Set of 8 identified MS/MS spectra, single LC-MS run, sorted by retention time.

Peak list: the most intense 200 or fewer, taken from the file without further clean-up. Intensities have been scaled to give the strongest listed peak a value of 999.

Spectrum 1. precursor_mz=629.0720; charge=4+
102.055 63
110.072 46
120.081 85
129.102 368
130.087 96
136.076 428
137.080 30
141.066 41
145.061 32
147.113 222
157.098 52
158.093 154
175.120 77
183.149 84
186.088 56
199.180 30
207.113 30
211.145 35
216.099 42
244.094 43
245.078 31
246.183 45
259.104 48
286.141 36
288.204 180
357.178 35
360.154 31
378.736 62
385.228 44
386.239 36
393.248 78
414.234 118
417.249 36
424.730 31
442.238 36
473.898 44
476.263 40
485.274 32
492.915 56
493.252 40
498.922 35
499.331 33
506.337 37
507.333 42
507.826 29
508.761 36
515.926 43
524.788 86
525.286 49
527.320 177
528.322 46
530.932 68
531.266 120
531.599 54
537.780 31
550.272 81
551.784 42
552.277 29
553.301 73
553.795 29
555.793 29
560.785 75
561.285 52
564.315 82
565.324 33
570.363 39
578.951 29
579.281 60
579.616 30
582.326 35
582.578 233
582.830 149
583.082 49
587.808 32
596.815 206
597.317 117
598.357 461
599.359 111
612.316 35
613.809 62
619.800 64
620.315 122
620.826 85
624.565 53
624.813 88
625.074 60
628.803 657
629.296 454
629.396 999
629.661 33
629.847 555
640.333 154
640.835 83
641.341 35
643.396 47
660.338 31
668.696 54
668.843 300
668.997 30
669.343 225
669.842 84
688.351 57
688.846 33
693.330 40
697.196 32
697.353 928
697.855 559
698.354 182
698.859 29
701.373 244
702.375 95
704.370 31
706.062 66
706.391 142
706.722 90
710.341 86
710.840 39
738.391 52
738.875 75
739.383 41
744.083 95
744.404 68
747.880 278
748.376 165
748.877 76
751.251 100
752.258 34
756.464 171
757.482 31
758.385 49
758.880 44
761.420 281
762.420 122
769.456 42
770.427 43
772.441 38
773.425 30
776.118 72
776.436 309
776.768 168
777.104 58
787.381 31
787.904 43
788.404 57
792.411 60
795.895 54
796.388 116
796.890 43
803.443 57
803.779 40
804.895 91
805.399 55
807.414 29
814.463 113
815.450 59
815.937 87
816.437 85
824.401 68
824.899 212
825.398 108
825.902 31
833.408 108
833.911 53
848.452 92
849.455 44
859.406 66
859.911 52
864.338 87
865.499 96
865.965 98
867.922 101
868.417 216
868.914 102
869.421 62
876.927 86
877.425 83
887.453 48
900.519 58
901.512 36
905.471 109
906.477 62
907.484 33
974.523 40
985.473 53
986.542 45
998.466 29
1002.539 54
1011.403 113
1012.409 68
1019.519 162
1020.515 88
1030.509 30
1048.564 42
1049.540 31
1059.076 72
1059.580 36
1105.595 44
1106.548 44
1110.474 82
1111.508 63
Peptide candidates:
1) KGEVIAYSGNTGGSSGPHLHFEIR: secure
Chemical formula: C110H169N33O35 | Explained intensity: 50% | Species: Cellulophaga lytica
Assigned peaks:
102.055  E immonium
110.072  H immonium
120.081  F immonium
136.076  Y immonium
137.080  Y immonium isotope
145.061  internal-SG
158.093  y1-17
175.120  y1
216.099  internal-NT
259.104  internal-SGN
286.141  internal-GEV
288.204  y2
360.154  internal-SGNT
386.239  a4
414.234  b4
417.249  y3
424.730  b8^2
476.263  y7^2
498.922  y14^3
524.788  y8^2
525.286  y8^2 isotope
527.320  b5
528.322  b5 isotope
551.784  b11-18^2
552.277  b11-17^2
553.301  y9^2
560.785  b11^2
561.285  b11^2 isotope
564.315  y4
565.324  y4 isotope
570.363  a6
587.808  y10-18^2
596.815  y10^2
597.317  y10^2 isotope
598.357  b6
599.359  b6 isotope
624.565  precursor-18^4
624.813  precursor-17^4
640.333  y11^2
640.835  y11^2 isotope
641.341  y11^2 2nd isotope
668.843  y12^2
669.343  y12^2 isotope
669.842  y12^2 2nd isotope
688.351  y13-18^2
697.353  y13^2
697.855  y13^2 isotope
698.354  y13^2 2nd isotope
698.859  y13^2 3rd isotope
701.373  y5
702.375  y5 isotope
738.875  y14-18^2
739.383  y14-18^2 isotope
747.880  y14^2
748.376  y14^2 isotope
748.877  y14^2 2nd isotope
761.420  b7
762.420  b7 isotope
795.895  y15-18^2
796.388  y15-17^2
796.890  y15-17^2 isotope
804.895  y15^2
805.399  y15^2 isotope
814.463  y6
824.401  y16-18^2
824.899  y16-17^2
825.398  y16-17^2 isotope
825.902  y16-17^2 2nd isotope
833.408  y16^2
833.911  y16^2 isotope
848.452  b8
849.455  b8 isotope
867.922  y17-18^2
868.417  y17-17^2
868.914  y17-17^2 isotope
869.421  y17-17^2 2nd isotope
876.927  y17^2
877.425  y17^2 isotope
905.471  b9
906.477  b9 isotope
907.484  b9 2nd isotope
985.473  y19-17^2
1019.519  b10
1020.515  b10 isotope
1048.564  y8
1105.595  y9

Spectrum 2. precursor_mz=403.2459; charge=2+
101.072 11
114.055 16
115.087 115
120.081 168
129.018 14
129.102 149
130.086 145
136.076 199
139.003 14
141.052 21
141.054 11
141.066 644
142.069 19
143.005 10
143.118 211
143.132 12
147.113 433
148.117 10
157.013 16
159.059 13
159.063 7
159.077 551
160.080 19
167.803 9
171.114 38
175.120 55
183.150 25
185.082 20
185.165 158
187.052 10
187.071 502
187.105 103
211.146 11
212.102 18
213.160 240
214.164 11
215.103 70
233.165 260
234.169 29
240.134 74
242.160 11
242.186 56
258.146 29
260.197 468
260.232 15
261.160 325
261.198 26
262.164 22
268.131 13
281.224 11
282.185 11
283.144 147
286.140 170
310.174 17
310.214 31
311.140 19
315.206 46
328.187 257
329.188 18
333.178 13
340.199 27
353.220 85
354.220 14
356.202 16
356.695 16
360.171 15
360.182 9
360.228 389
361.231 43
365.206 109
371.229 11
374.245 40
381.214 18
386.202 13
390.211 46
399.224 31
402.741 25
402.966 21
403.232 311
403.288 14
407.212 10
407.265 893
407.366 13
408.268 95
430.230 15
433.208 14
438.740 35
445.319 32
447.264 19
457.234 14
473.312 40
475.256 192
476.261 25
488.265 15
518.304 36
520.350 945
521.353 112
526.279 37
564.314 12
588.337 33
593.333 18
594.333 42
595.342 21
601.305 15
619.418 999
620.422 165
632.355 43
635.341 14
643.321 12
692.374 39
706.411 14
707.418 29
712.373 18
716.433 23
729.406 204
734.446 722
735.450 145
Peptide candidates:
1) ADVIFIK: secure
Chemical formula: C39H64N8O10 | Explained intensity: 72% | Species: Cellulophaga lytica
Assigned peaks:
120.081  F immonium
129.102  y1-18
130.086  y1-17
147.113  y1
148.117  y1 isotope
159.077  a2
160.080  a2 isotope
185.165  internal-VI-28
187.071  b2
213.160  internal-VI
214.164  internal-VI isotope
215.103  internal-DV
233.165  internal-IF-28
234.169  internal-IF-28 isotope
242.186  y2-18
258.146  a3
260.197  y2
261.160  internal-IF
261.198  y2 isotope
262.164  internal-IF isotope
268.131  b3-18
286.140  b3
310.214  y5^2
328.187  internal-DVI
329.188  internal-DVI isotope
360.228  internal-VIF
361.231  internal-VIF isotope
371.229  a4
374.245  internal-IFI
381.214  b4-18
399.224  b4
407.265  y3
408.268  y3 isotope
473.312  internal-VIFI
475.256  internal-DVIF
476.261  internal-DVIF isotope
520.350  y4
521.353  y4 isotope
619.418  y5
620.422  y5 isotope
716.433  y6-18
734.446  y6
735.450  y6 isotope

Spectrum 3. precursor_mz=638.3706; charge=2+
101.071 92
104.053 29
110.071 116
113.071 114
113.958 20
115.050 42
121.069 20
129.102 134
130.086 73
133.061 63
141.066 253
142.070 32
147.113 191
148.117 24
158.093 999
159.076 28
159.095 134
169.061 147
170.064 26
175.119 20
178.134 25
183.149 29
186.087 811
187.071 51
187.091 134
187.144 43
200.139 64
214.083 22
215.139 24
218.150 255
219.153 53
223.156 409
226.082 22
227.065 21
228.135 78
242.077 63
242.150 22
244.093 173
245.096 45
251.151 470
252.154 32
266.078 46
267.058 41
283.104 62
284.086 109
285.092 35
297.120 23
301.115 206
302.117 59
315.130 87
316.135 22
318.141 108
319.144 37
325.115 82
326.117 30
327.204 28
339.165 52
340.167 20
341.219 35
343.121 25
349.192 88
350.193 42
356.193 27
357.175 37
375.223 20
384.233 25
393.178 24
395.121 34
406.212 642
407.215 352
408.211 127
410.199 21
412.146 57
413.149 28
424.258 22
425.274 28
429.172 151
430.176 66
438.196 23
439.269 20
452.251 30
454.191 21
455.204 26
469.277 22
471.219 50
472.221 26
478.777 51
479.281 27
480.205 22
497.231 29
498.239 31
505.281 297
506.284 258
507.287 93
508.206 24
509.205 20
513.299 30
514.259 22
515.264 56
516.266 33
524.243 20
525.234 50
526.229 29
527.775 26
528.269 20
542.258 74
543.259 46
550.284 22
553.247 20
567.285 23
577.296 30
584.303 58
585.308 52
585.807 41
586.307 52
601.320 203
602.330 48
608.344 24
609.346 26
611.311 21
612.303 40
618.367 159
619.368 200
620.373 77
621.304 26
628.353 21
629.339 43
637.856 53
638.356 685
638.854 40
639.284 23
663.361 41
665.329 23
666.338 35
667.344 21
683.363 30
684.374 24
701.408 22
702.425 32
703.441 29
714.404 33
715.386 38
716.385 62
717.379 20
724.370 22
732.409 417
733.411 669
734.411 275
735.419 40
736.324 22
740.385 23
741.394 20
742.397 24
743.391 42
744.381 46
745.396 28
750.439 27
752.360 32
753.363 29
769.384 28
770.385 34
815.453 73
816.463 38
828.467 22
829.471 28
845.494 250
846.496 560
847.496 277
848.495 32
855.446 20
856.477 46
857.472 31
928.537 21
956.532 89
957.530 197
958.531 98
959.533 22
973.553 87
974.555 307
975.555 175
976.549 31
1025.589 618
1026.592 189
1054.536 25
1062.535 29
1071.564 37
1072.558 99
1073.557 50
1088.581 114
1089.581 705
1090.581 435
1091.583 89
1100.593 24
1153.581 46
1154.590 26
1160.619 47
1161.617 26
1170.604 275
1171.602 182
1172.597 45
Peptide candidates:
1) HLPITLPEVEK: secure
Chemical formula: C59H98N14O17 | Explained intensity: 14% | Species: Cellulophaga lytica
Assigned peaks:
110.071  H immonium
129.102  y1-18
130.086  y1-17
147.113  y1
148.117  y1 isotope
223.156  a2
251.151  b2
252.154  b2 isotope
349.192  y6-17^2
375.223  y3
513.299  y9^2
601.320  y5
714.404  y6
815.453  y7
816.463  y7 isotope
928.537  y8
1025.589  y9
1026.592  y9 isotope
Probable second peptide in the scan: NADQLNLVGMAK (2+), giving b2 186.087, y2 218.150, b3 301.115, y4 406.212, b4 429.172, y5 505.281, b5 542.258, y6 618.367, y7 732.409, b7 769.384, y8 845.494, y9 973.553, y10 1088.581

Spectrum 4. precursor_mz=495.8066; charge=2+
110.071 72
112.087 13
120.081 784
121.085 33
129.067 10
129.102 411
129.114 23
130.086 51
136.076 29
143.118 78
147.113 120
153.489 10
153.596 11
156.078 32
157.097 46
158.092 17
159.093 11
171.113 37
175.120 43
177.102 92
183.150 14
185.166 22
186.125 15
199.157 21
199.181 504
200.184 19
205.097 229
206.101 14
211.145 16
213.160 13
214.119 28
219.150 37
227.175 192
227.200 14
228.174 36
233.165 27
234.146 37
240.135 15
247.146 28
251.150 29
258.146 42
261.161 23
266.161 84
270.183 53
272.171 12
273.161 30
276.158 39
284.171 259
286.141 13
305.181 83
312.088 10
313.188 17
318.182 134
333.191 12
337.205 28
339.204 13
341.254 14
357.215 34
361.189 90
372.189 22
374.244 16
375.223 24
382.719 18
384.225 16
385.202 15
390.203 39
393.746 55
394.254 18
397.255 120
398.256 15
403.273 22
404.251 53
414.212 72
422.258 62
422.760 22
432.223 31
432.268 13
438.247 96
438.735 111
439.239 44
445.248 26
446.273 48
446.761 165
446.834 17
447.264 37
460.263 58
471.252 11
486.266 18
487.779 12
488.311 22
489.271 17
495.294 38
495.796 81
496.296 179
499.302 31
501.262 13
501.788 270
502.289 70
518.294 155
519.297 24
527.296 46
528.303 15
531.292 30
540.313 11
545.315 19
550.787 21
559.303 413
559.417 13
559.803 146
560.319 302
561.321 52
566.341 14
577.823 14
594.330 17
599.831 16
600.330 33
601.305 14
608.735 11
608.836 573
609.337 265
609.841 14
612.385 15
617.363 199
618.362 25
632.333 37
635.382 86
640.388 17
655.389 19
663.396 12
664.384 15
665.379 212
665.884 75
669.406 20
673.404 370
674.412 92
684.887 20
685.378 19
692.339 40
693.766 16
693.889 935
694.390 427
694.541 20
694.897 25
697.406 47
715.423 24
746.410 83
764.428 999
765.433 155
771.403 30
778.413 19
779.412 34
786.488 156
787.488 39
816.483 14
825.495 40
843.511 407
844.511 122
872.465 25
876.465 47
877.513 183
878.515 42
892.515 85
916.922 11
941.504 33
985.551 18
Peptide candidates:
1) ILFVNVASK: secure
Chemical formula: C47H79N11O12 | Explained intensity: 32% | Species: Cellulophaga lytica
Assigned peaks:
120.081  F immonium
121.085  F immonium isotope
129.102  y1-18
130.086  y1-17
147.113  y1
199.181  a2
200.184  a2 isotope
227.175  b2
234.146  y2
240.135  internal-VAS-18
258.146  internal-VAS
305.181  y3
313.188  internal-VNV
361.189  internal-FVN
372.189  internal-NVAS
374.244  b3
382.719  y7^2
384.225  internal-VNVA
404.251  y4
501.262  y5-17
518.294  y5
519.297  y5 isotope
600.330  y6-17
617.363  y6
618.362  y6 isotope
764.428  y7
765.433  y7 isotope
877.513  y8
878.515  y8 isotope
Probable second peptide in the scan: FGLLYLHK (2+), giving b2 205.097, y2 284.171, b3 318.182, y3 397.255, y4 560.319, b5 594.330, y5 673.404, y6 786.488, y7 843.511

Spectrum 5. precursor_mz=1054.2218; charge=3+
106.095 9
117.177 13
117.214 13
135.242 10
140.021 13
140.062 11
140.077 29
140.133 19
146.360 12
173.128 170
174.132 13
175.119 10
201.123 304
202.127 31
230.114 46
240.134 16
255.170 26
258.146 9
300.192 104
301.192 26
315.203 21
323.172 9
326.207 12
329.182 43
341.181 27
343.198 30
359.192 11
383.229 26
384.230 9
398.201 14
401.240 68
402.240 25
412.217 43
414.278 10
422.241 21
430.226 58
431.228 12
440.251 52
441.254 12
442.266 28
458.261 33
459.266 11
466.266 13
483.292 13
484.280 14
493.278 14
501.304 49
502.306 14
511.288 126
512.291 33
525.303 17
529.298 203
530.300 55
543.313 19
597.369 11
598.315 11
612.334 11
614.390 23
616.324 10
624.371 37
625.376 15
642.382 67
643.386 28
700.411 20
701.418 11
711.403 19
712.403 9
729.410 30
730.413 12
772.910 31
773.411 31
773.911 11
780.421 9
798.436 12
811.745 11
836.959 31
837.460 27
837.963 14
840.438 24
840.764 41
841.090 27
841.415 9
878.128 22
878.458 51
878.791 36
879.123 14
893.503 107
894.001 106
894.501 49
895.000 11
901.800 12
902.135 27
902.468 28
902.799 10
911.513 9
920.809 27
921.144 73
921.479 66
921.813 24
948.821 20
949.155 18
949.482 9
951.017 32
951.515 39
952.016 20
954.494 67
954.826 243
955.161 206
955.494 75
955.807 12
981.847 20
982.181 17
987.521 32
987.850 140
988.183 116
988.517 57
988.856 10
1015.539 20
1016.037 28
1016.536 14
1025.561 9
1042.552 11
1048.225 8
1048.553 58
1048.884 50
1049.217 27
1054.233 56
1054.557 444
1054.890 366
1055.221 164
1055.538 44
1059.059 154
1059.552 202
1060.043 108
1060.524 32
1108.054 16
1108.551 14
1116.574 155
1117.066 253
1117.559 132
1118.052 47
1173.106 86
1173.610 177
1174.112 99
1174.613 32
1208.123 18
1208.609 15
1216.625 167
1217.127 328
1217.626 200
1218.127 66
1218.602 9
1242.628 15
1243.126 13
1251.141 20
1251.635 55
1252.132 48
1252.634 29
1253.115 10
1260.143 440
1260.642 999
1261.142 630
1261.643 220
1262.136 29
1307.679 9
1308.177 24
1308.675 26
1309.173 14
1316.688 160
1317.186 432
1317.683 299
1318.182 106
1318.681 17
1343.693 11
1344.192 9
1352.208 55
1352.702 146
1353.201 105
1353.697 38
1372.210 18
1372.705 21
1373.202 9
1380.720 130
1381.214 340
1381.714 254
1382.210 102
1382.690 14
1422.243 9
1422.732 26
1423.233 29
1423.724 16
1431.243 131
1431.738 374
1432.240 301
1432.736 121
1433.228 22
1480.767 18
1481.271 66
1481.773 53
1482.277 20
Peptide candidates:
1) SLVTGAISSIDSEDIKSTSGQRVEQVLQGR: secure
Chemical formula: C131H226N40O50 | Explained intensity: 71% | Species: Cellulophaga lytica
Assigned peaks:
173.128  a2
174.132  a2 isotope
175.119  y1
201.123  b2
202.127  b2 isotope
230.114  internal-TGA
240.134  internal-VTG-18
258.146  internal-VTG
300.192  b3
301.192  b3 isotope
329.182  internal-VTGA
343.198  internal-TGAI
359.192  internal-AISS
383.229  b4-18
384.230  b4-18 isotope
401.240  b4
402.240  b4 isotope
440.251  b5-18
441.254  internal-GQRV
458.261  b5
459.266  b5 isotope
501.304  a6
502.306  a6 isotope
511.288  b6-18
512.291  b6-18 isotope
529.298  b6
530.300  b6 isotope
614.390  a7
624.371  b7-18
625.376  b7-18 isotope
642.382  b7
643.386  b7 isotope
700.411  y6
701.418  a8
711.403  b8-18
712.403  b8-18 isotope
729.410  b8
730.413  b8 isotope
772.910  y14^2
773.411  y14^2 isotope
773.911  y14^2 2nd isotope
798.436  b9-18
836.959  y15^2
837.460  y15^2 isotope
837.963  y15^2 2nd isotope
893.503  y16^2
894.001  y16^2 isotope
894.501  y16^2 2nd isotope
895.000  y16^2 3rd isotope
911.513  b10-18
951.017  y17^2
951.515  y17^2 isotope
952.016  y17^2 2nd isotope
954.494  y27^3
987.521  y28^3
1015.539  y18^2
1016.037  y18^2 isotope
1016.536  y18^2 2nd isotope
1048.225  precursor-18^3
1048.553  precursor-17^3
1048.884  precursor-17^3 isotope
1049.217  precursor-17^3 2nd isotope
1059.059  y19^2
1059.552  y19^2 isotope
1108.054  b22-18^2
1108.551  b22-18^2 isotope
1116.574  y20^2
1117.066  b22^2
1117.559  b22^2 isotope
1118.052  b22^2 2nd isotope
1173.106  y21^2
1173.610  y21^2 isotope
1174.112  y21^2 2nd isotope
1174.613  y21^2 3rd isotope
1208.123  y22-17^2
1216.625  y22^2
1217.127  y22^2 isotope
1217.626  y22^2 2nd isotope
1218.127  y22^2 3rd isotope
1242.628  b13-18
1251.141  y23-18^2
1251.635  y23-17^2
1252.132  y23-17^2 isotope
1252.634  y23-17^2 2nd isotope
1260.143  y23^2
1260.642  b13
1261.643  b13 isotope
1307.679  y24-18^2
1308.177  y24-17^2
1308.675  y24-17^2 isotope
1309.173  y24-17^2 2nd isotope
1316.688  y24^2
1317.186  y24^2 isotope
1317.683  y24^2 2nd isotope
1318.182  y24^2 3rd isotope
1343.693  y25-17^2
1344.192  y25-17^2 isotope
1352.208  y25^2
1352.702  y25^2 isotope
1353.201  y25^2 2nd isotope
1353.697  y25^2 3rd isotope
1372.210  y26-17^2
1372.705  y26-17^2 isotope
1373.202  y26-17^2 2nd isotope
1380.720  y26^2
1381.214  y26^2 isotope
1381.714  y26^2 2nd isotope
1382.210  y26^2 3rd isotope
1422.243  y27-18^2
1422.732  y27-17^2
1423.233  y27-17^2 isotope
1423.724  y27-17^2 2nd isotope
1431.243  y27^2
1431.738  y27^2 isotope
1432.240  y27^2 2nd isotope
1432.736  y27^2 3rd isotope
1480.767  y28^2

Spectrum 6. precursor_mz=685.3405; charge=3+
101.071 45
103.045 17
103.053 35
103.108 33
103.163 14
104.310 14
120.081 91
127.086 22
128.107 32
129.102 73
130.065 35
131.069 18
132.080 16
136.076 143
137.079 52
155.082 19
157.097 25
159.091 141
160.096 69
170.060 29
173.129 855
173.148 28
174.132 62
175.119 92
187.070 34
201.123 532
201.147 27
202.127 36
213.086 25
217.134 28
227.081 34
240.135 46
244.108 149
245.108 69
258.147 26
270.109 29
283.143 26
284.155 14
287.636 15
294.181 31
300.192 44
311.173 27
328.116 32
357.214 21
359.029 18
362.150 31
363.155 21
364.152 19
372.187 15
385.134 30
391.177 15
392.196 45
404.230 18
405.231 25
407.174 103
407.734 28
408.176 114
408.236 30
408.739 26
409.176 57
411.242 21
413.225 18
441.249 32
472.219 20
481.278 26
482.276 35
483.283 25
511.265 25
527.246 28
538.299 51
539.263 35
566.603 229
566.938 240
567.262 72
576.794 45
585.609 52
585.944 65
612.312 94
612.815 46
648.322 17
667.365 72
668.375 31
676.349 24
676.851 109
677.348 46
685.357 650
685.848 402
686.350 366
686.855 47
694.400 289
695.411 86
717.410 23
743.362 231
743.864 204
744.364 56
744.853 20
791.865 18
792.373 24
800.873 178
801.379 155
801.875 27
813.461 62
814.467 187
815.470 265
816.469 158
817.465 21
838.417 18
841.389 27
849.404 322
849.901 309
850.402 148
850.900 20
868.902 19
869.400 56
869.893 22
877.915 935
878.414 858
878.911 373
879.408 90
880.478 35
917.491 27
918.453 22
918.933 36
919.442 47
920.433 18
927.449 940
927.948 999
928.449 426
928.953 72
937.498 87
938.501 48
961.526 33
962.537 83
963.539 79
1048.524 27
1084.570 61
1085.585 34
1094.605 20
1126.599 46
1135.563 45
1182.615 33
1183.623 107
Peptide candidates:
1) TVVGPDDFASMEEVVFRR: probable
Chemical formula: C90H140N24O29S | Explained intensity: 60% | Species: Cellulophaga lytica
Assigned peaks:
120.081  F immonium
127.086  internal-GP-28
129.102  internal-VG-28
155.082  internal-GP
157.097  internal-VG
173.129  a2
174.132  a2 isotope
175.119  y1
201.123  b2
202.127  b2 isotope
213.086  internal-PD
270.109  internal-GPD
300.192  b3
328.116  internal-PDD
357.214  b4
385.134  internal-GPDD
576.794  y9^2
585.609  y15^3
585.944  y15^3 isotope
612.312  y10^2
612.815  y10^2 isotope
676.851  y11-18^2
677.348  y11-18^2 isotope
743.362  y12^2
743.864  y12^2 isotope
744.364  y12^2 2nd isotope
791.865  y13-18^2
792.373  y13-18^2 isotope
800.873  y13^2
801.379  y13^2 isotope
801.875  y13^2 2nd isotope
849.404  y14^2
849.901  y14^2 isotope
850.402  y14^2 2nd isotope
850.900  y14^2 3rd isotope
868.902  y15-18^2
869.400  y15-17^2
877.915  y15^2
878.414  y15^2 isotope
878.911  y15^2 2nd isotope
879.408  y15^2 3rd isotope
917.491  y7-17
918.453  y16-18^2
918.933  y16-17^2
919.442  y16-17^2 isotope
927.449  y16^2
927.948  y16^2 isotope
928.449  y16^2 2nd isotope
928.953  y16^2 3rd isotope
1048.524  y8-17
1135.563  y9-17

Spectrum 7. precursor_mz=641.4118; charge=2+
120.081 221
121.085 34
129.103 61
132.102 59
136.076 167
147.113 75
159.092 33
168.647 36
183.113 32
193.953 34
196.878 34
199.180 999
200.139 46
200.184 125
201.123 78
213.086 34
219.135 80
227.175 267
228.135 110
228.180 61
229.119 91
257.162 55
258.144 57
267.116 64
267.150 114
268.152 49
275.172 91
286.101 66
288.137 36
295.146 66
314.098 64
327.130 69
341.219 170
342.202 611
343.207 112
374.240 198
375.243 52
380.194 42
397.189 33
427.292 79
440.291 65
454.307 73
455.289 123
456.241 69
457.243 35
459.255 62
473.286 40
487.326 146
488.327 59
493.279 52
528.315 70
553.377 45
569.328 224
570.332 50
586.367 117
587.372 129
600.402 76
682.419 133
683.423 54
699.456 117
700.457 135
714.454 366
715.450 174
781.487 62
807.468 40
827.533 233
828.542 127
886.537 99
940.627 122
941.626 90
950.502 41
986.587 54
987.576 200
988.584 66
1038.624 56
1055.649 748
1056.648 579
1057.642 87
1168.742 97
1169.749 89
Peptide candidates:
1) IIDLINLLVQK: secure
Chemical formula: C60H108N14O16 | Explained intensity: 67% | Species: Cellulophaga lytica
Assigned peaks:
129.103  y1-18
147.113  y1
199.180  a2
200.139  internal-IN-28
200.184  a2 isotope
201.123  internal-ID-28
227.175  b2
228.135  internal-IN
228.180  b2 isotope
229.119  internal-ID
257.162  y2-18
258.144  y2-17
275.172  y2
341.219  internal-LIN
342.202  b3
343.207  b3 isotope
374.240  y3
375.243  y3 isotope
427.292  a4
440.291  internal-NLLV
454.307  internal-LINL
455.289  b4
487.326  y4
488.327  y4 isotope
600.402  y5
682.419  b6
683.423  b6 isotope
714.454  y6
827.533  y7
828.542  y7 isotope
940.627  y8
941.626  y8 isotope
1038.624  y9-17
1055.649  y9
1056.648  y9 isotope
1057.642  y9 2nd isotope
1168.742  y10
1169.749  y10 isotope

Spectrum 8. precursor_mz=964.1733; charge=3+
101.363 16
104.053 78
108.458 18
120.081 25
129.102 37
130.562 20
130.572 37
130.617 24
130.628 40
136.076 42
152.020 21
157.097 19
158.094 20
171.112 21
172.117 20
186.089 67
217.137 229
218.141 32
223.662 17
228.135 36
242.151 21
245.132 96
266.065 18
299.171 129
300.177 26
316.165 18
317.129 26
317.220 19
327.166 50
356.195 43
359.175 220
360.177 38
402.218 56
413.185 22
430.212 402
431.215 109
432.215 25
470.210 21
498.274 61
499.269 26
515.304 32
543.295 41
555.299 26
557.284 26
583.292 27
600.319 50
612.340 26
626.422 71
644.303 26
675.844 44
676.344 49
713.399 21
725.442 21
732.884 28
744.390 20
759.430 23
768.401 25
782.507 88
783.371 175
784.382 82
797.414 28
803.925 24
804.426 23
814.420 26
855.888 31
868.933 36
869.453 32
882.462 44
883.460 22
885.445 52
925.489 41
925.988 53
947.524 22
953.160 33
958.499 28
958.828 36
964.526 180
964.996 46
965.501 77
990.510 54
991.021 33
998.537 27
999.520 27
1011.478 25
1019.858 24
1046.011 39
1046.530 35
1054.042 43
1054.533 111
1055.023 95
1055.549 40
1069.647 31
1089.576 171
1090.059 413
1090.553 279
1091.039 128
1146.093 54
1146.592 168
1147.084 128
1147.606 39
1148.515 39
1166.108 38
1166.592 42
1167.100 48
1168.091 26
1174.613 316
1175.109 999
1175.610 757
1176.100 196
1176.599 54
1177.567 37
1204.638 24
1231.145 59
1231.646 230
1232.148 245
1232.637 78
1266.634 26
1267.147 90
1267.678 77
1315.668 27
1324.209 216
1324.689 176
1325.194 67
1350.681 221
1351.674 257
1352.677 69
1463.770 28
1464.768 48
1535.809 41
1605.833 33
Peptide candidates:
1) MINAIGIAQEIMAALPNKEVPEHTSGR: secure
Chemical formula: C124H208N36O39S2 | Explained intensity: 34% | Species: Cellulophaga lytica
Assigned peaks:
104.053  M immonium
158.094  y1-17
217.137  a2
218.141  a2 isotope
242.151  internal-AIG
245.132  b2
299.171  internal-INA
300.177  internal-INA isotope
356.195  internal-NAIG
359.175  b3
360.177  b3 isotope
402.218  y4-18
413.185  b4-17
430.212  b4
431.215  b4 isotope
432.215  b4 2nd isotope
515.304  a5
543.295  b5
557.284  y5
583.292  b6-17
600.319  b6
675.844  y12^2
676.344  y12^2 isotope
713.399  b7
783.371  y7
784.382  y7 isotope
868.933  y16^2
925.489  y17^2
925.988  y17^2 isotope
958.499  precursor-17^3
958.828  precursor-17^3 isotope
1011.478  y9
1054.042  y19^2
1146.093  y21^2
1166.108  y22-17^2
1174.613  y22^2
1231.145  y23^2
1267.678  b12-18
1350.681  y12
1351.674  y12 isotope
1352.677  y12 2nd isotope
1463.770  y13
1464.768  y13 isotope
1605.833  y15

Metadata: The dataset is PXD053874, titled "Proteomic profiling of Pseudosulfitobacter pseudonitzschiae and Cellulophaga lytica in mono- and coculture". The study covers Cellulophaga lytica and Pseudosulfitobacter pseudonitzschiae. Experimental condition: material: cells from agar colonies; medium: RMAR agar (1.2% agar). The proteins had been digested by trypsin. Instrument: Orbitrap Exploris 480 (fragmentation by HCD).